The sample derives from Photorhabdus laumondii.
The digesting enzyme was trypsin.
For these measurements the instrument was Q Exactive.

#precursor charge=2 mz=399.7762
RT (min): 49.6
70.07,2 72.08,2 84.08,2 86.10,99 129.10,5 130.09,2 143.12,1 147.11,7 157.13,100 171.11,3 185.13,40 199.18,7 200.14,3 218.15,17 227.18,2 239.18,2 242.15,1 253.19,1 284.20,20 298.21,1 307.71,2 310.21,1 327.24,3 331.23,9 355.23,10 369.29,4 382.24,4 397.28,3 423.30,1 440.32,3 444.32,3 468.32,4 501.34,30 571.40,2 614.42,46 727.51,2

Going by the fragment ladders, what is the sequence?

Precursor m/z 399.7762 at 2+ works out to 797.538 Da neutral mass.

y series, read from the C-terminus, starting from water plus a proton (19.018):
y1 147.11: +128.09 = K
y2 218.15: +71.04 = A
y3 331.23: +113.08 = L/I
y4 444.32: +113.09 = L/I
y5 501.34: +57.02 = G
y6 614.42: +113.08 = L/I
y7 727.51: +113.09 = L/I
From the end of the y ladder to the whole peptide (MH+): 71.04 = A

b series read N-terminus first; origin at a proton (1.007):
b2 185.13: +184.12 = possibly A + L/I
b3 298.21: +113.08 = L/I
b4 355.23: +57.02 = G
b5 468.32: +113.09 = L/I
From the last b ion up to MH+ less water: 312.21 = possibly R + R

ALLGLLAK is the matched peptide, and its calculated mass is 797.537 Da. Caveat: nothing in these steps tells L from I.

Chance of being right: 99%
Ion assignments: 84.08 Imm-K-NH3; 86.10 Imm-L/I; 129.10 y_1-H2O; 130.09 y_1-NH3; 143.12 int. LG-CO; 147.11 y_1; 157.13 a_2; 171.11 int. LG; 185.13 b_2; 199.18 int. LL-CO; 200.14 y_2-H2O; 218.15 y_2; 227.18 int. LL; 284.20 int. LLG; 298.21 b_3; 307.71 y_6++; 327.24 a_4; 331.23 y_3; 355.23 b_4; 397.28 int. LLGL; 440.32 a_5; 444.32 y_4; 468.32 b_5; 501.34 y_5; 614.42 y_6; 727.51 y_7